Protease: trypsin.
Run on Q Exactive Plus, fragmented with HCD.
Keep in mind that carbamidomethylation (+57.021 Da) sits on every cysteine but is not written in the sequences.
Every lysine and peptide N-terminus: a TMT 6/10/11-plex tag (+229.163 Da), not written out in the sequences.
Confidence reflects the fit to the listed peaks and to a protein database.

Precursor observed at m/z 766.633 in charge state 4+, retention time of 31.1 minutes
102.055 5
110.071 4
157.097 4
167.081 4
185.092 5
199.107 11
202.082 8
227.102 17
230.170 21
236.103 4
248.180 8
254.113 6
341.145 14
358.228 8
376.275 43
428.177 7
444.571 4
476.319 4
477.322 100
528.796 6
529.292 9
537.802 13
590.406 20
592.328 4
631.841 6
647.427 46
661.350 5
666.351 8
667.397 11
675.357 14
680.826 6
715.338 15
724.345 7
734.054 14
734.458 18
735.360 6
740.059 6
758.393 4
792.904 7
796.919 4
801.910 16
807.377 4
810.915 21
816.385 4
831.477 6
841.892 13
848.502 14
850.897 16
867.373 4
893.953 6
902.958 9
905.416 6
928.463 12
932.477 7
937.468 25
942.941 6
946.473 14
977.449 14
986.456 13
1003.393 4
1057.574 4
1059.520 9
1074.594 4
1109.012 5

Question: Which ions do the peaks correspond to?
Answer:
  102.055 imm(E)
  157.097 int. SP-CO
  167.081 int. SP-H2O
  185.092 int. SP
  199.107 int. PE-CO
  202.082 int. NS
  227.102 int. PE
  230.170 intact tag
  341.145 int. PEN
  358.228 b1+
  376.275 y1+
  428.177 int. SPEN
  477.322 y2+
  528.796 y8-H2O++
  529.292 y8-NH3++
  537.802 y8++
  590.406 y3+
  592.328 b3+
  631.841 b7-H3PO4++
  647.427 y4+
  661.350 b4-H3PO4+
  675.357 b8-H3PO4++
  680.826 b7++
  715.338 b8-H2O++
  724.345 b8++
  734.458 y5+
  807.377 b10-H2O++
  810.915 b11-H3PO4++
  816.385 b10++
  831.477 y6-NH3+
  848.502 y6+
  850.897 b11-H2O++
  902.958 b13-H3PO4++
  905.416 b6-H3PO4+
  942.941 b13-H2O++
  946.473 b14-H3PO4++
  986.456 b14-H2O++
  1003.393 b6+
  1057.574 y8-NH3+
  1059.520 b16-H3PO4++
  1074.594 y8+

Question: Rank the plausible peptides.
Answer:
1. QSFS(+79.97)EDKSPSSPSSPENSGLTK, probability 85%
2. QS(+79.97)FSEDKSPSSPSSPENSGLTK, probability 10%

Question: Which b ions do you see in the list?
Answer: b1, b3, b6, b7, b8 and b10.